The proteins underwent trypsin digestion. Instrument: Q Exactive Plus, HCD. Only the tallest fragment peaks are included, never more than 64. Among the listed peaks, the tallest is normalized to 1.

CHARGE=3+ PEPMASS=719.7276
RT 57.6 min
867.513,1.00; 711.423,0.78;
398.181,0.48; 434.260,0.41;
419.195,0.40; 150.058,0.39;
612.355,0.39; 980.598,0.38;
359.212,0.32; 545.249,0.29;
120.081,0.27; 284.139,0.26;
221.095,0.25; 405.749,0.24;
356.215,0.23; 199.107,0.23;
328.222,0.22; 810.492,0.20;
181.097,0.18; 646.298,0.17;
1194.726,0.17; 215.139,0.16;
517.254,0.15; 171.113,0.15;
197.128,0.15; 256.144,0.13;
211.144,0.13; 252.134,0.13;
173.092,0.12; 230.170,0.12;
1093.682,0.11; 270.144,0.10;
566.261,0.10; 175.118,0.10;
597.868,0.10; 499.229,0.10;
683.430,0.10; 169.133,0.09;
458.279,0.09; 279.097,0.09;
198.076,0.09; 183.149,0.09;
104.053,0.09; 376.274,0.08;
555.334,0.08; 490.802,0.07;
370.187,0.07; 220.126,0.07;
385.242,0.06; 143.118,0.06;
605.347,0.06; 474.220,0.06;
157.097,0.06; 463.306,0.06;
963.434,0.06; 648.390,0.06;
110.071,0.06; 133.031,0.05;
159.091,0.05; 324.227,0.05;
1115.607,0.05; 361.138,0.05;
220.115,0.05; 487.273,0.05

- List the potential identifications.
  [+229.1629]-EPVGVVGIITPWNFPTAM (99%)

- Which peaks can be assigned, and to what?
  imm. M 104.053; imm. F 120.081; internal-GI-CO 143.118; y_1 150.058; internal-VG 157.097; imm. W 159.091; internal-PV-CO 169.133; internal-GI 171.113; internal-TA 173.092; internal-TP-H2O 181.097; internal-PV 197.128; internal-TP 199.107; internal-IT 215.139; y_2 221.095; tag ion 230.170; internal-PTA-H2O 252.134; internal-PW-CO 256.144; internal-PTA 270.144; internal-PW 284.139; internal-IIT 328.222; b_1 359.212; internal-GIIT 385.242; internal-PWN 398.181; y_4 419.195; internal-TPWN 499.229; internal-PWNF 545.249; b_3 555.334; y_5 566.261; b_4 612.355; a_5 683.430; b_5 711.423; b_6 810.492; b_7 867.513; y_8 963.434; b_8 980.598; b_9 1093.682; b_10 1194.726

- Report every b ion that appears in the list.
  b1, b3, b4, b5, b6, b7, b8, b9 and b10.

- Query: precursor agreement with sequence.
  m/z calculated: 719.7254. Resulting error: +3.1 ppm.

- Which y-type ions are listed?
  y1, y2, y4, y5 and y8.